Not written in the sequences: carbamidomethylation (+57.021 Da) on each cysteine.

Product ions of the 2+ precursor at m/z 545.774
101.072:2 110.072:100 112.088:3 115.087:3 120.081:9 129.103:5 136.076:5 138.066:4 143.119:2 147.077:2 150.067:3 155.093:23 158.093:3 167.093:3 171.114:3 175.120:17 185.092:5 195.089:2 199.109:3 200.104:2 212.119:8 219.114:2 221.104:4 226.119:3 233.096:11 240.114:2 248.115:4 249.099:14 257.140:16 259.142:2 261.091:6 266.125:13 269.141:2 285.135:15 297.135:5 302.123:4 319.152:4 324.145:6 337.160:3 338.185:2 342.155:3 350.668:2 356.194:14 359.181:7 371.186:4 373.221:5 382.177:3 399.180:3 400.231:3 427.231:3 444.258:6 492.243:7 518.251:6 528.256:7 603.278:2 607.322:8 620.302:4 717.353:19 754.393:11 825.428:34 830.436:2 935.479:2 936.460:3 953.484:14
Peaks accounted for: 175.120: y1 +R, 373.221: y3 +PT, 444.258: y4 +A, 607.322: y5 +Y, 754.393: y6 +F, 825.428: y7 +A, 953.484: y8 +Q, 266.125: b2 +HQ, 337.160: b3 +A, 158.093: y1-NH3, 259.142: y2-NH3, 356.194: y3-NH3, 427.231: y4-NH3, 935.479: y8-H2O, 936.460: y8-NH3, 248.115: b2-H2O, 249.099: b2-NH3, 319.152: b3-H2O, 350.668: b6-H2O++, 171.114: int PT-CO, 199.109: int PT, 200.104: int QA, 219.114: int AF, 382.177: int AFY, 101.072: imm Q, 110.072: imm H, 112.088: imm R-NH3, 120.081: imm F, 136.076: imm Y
Top candidate: HQAFYAPTR [high]
PTMs: none | Molecular formula: C50H71N15O13 | Calculated mass: 1089.5356 Da | Residues whose order the peaks leave open: P7-T8

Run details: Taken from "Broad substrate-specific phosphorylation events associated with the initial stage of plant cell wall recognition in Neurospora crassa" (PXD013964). Origin (species): Neurospora crassa. Digestion of the proteins employed trypsin. The instrument was Q Exactive.